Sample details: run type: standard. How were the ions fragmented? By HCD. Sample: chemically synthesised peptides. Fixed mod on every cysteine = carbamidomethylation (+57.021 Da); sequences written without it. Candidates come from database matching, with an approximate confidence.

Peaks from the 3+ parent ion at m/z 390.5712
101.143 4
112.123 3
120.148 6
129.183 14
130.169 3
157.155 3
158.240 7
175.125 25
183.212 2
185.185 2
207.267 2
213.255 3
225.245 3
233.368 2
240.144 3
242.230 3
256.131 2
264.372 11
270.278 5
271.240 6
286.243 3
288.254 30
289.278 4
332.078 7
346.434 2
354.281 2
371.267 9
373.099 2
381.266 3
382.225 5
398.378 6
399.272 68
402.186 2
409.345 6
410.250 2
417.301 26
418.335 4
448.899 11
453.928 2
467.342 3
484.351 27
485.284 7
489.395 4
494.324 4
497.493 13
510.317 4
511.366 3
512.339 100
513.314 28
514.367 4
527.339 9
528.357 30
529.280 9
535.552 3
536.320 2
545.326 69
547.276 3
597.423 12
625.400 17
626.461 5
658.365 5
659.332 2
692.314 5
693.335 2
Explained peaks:
* 625.400 = b5
Proposed peptides:
- RLELIQELR | 0.60
Precursor neutral mass: 1168.692 Da